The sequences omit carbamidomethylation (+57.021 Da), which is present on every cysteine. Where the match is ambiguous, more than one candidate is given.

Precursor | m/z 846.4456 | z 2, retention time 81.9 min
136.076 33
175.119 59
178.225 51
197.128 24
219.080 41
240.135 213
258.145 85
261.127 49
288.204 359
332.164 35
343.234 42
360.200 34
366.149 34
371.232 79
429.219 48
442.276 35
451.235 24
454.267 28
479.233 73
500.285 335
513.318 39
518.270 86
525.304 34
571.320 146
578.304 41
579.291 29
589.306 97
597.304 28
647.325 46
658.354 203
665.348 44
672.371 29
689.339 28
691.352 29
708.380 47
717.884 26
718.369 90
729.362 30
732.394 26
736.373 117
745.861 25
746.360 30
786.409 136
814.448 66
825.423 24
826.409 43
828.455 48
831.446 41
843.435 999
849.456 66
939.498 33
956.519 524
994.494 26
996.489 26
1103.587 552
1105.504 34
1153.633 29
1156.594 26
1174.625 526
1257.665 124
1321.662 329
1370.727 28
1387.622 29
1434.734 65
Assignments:
| m/z | ion |
|---|---|
| 175.12 | y1 +R |
| 288.20 | y2 +I |
| 500.29 | y4 +PD |
| 571.32 | y5 +A |
| 658.35 | y6 +S |
| 786.41 | y7 +Q |
| 843.44 | y8 +G |
| 956.52 | y9 +I |
| 1103.59 | y10 +F |
| 1174.63 | y11 +A |
| 1321.66 | y12 +M[+15.9949] |
| 1434.73 | y13 +I |
| 258.15 | b3 +ASV |
| 371.23 | b4 +I |
| 518.27 | b5 +M[+15.9949] |
| 589.31 | b6 +A |
| 736.37 | b7 +F |
| 849.46 | b8 +I |
| 825.42 | y8-H2O |
| 826.41 | y8-NH3 |
| 939.50 | y9-NH3 |
| 1257.67 | y12-CH4SO |
| 240.14 | b3-H2O |
| 454.27 | b5-CH4SO |
| 525.30 | b6-CH4SO |
| 672.37 | b7-CH4SO |
| 831.45 | b8-H2O |
| 343.23 | a4 |
| 708.38 | a7 |
| 814.45 | precursor-CH4SO^2+ |
| 219.08 | internal-M[+15.9949]A |
| 261.13 | internal-IM[+15.9949] |
| 332.16 | internal-IM[+15.9949]A |
| 366.15 | internal-M[+15.9949]AF |
| 479.23 | internal-IM[+15.9949]AF |
Putative peptide: ASVIM[+15.9949]AFIGQSAPDIR
Confidence: firm, 99%
Mods: oxidation on M5
Elemental formula: C74H122N20O23S
Calculated mass: 1690.8712 Da
Mass error: +3.2 ppm
Backbone bonds with an ion: 12 of 15
Measured neutral mass: 1690.877 Da
Residues the ladder does not order: A1-V3, P13-D14

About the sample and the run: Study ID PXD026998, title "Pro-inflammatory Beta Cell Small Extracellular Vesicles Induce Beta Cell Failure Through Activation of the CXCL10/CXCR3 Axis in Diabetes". Taxon: Mus musculus. Sample conditions: strain: MIN6; material: small extracellular vesicles from beta cells. Protease: trypsin. MS instrument: Orbitrap Fusion Lumos | fragmentation: HCD.